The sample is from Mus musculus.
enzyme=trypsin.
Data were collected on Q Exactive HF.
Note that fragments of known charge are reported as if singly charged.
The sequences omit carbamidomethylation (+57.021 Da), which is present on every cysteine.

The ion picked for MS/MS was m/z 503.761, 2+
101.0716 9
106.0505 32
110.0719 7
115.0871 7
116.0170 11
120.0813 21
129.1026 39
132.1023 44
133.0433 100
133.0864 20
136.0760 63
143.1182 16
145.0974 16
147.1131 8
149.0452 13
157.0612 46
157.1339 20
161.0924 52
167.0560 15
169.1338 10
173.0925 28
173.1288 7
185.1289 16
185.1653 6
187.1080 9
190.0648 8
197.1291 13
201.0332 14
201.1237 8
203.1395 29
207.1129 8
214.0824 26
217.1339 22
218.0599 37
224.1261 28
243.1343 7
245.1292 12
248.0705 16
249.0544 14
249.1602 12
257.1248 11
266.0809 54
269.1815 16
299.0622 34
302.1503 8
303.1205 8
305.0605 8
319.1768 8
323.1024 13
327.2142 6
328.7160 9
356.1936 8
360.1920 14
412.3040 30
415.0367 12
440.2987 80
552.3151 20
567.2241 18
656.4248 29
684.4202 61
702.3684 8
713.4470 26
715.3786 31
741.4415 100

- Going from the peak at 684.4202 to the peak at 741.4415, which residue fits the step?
  Observed difference: 57.0213. Matching residue: glycine (G). Residue mass: 57.0215.

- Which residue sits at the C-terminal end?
  Serine, written S.

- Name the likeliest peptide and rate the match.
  {"LRGLPFGCS": "near certain, 99%"}

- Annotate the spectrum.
  741.4415 = b7+, 133.0433 = C(cam) immonium, 440.2987 = b4+, 684.4202 = b6+, 266.0809 = y2+, 106.0505 = y1+, 412.3040 = a4+, 656.4248 = a6+, 713.4470 = a7+, 120.0813 = F immonium, 567.2241 = y5+, 269.1815 = b5++, 248.0705 = y2-H2O+, 323.1024 = y3+, 302.1503 = internal PFG, 327.2142 = b3+

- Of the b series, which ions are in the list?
  b3, b4, b5, b6 and b7.

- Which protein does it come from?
  Heterogeneous nuclear ribonucleoprotein H (Hnrnph1, O35737), residues 115 to 123; the same sequence is also encoded elsewhere (other genes: 2).